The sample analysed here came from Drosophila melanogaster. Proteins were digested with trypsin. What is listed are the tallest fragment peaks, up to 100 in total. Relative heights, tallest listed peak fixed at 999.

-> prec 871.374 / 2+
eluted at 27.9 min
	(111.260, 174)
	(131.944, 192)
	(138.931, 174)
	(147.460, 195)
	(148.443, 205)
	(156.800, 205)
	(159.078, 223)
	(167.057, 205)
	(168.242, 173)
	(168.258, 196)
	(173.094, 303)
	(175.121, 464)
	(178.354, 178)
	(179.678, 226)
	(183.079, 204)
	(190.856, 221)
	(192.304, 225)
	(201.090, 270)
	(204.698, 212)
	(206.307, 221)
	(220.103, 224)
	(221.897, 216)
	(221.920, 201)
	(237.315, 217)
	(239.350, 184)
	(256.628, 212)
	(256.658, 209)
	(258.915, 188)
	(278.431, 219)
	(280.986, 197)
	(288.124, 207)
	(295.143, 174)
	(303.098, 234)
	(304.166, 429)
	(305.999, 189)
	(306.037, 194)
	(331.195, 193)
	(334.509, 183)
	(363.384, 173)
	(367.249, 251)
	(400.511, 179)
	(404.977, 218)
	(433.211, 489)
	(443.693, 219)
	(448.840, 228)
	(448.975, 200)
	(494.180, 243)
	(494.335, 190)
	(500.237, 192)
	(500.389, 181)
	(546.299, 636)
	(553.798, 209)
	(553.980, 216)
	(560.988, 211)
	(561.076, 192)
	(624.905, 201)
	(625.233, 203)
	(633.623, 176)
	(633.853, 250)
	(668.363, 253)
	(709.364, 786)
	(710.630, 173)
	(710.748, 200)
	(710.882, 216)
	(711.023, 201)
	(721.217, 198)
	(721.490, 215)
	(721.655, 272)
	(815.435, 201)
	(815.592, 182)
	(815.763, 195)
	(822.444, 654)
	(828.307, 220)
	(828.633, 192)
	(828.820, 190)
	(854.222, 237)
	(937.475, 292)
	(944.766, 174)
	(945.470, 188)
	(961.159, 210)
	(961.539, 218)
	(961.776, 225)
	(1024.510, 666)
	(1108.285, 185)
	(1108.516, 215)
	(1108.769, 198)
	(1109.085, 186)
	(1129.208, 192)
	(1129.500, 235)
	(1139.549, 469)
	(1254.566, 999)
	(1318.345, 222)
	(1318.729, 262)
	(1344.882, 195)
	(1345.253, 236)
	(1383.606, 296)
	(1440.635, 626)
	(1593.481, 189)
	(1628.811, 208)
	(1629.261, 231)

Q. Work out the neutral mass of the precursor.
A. 1740.733 Da, from (m/z − 1.00728) × 2.

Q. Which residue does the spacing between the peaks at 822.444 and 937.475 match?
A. Subtraction gives 115.031, which matches the residue mass of aspartate (D) (115.027).

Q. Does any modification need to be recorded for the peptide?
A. None to report.

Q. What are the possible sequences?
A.
#1 EATGEDDSDLYLEER 0.99

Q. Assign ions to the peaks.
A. 175.121: y1 +R | 304.166: y2 +E | 433.211: y3 +E | 546.299: y4 +L | 709.364: y5 +Y | 822.444: y6 +L | 937.475: y7 +D | 1024.510: y8 +S | 1139.549: y9 +D | 1254.566: y10 +D | 1383.606: y11 +E | 1440.635: y12 +G | 201.090: b2 +EA | 183.079: b2-18 | 173.094: a2 | 288.124: int TGE

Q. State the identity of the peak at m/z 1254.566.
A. m/z 1254.566, ion y10, the last 10 residues (DDSDLYLEER), charge 1+.

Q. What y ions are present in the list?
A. y1, y2, y3, y4, y5, y6, y7, y8, y9, y10, y11 and y12.